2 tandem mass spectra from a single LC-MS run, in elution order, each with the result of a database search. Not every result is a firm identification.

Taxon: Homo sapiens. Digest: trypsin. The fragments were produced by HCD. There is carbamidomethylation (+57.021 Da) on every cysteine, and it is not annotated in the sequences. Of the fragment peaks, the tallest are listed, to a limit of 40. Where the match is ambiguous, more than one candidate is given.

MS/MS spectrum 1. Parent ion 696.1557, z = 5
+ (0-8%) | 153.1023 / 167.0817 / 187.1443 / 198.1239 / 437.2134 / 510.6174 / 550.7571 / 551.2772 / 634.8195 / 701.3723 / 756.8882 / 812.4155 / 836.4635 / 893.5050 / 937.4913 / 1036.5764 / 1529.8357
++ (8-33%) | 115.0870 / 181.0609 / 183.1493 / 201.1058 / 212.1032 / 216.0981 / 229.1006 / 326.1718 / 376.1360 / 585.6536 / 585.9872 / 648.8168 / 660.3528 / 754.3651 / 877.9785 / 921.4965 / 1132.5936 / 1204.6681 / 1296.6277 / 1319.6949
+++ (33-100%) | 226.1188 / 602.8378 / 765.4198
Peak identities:
* 765.42 = y13++
* 226.12 = QP internal
* 602.84 = y10++
* 1204.67 = y10
* 212.10 = PN internal
* 216.10 = b2
* 326.17 = PID internal
* 229.10 = PM internal
* 660.35 = y11++
* 877.98 = y15++
* 585.99 = y15+++ iso1
* 201.11 = PM-CO internal
* 1319.69 = y11
* 585.65 = y15+++
* 1529.84 = y13
* 1036.58 = y8
* 836.46 = y6
* 510.62 = y13+++
* 198.12 = QP-CO internal
* 437.21 = PNPQ internal
First choice: SQPMMPVSRPM(+15.99)GPVPNPQPIDPASLEEFKRK, doubtful; or SQPMM(+15.99)PVSRPMGPVPNPQPIDPASLEEFKRK, doubtful; or SQPM(+15.99)MPVSRPMGPVPNPQPIDPASLEEFKRK, doubtful

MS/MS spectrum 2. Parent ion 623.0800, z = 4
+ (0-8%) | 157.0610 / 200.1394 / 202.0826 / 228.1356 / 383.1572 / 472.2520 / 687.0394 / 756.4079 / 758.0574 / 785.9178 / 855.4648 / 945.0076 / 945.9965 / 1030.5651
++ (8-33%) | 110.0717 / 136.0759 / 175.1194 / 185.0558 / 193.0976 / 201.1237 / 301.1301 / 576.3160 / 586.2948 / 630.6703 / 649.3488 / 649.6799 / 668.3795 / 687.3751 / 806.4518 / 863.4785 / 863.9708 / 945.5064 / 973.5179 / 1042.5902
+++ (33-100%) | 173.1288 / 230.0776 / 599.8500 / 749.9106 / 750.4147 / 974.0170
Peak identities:
* 173.13 = a2
* 599.85 = y11++
* 230.08 = DN internal
* 974.02 = y17++ iso1
* 750.41 = y13++ iso1
* 749.91 = y13++
* 668.38 = y12++
* 649.68 = y17+++ iso1
* 973.52 = y17++
* 136.08 = immonium Y
* 806.45 = y14++
* 201.12 = b2
* 945.51 = y16++ iso1
* 863.48 = y15++
* 175.12 = y1
* 110.07 = immonium H
* 687.38 = y18+++ iso1
* 301.13 = YH internal
* 649.35 = y17+++
* 200.14 = NL-CO internal
* 202.08 = DN-CO internal
* 687.04 = y18+++
* 945.01 = y16++
* 228.14 = NL internal
First choice: SLDNLGYNLYHPLGSELASIRR isolated at M+1, fairly confident
Mods: none
Molecular formula: C110H174N32O34
Order not fixed by the main ion series: S1-L2, D3-N4, P12-R21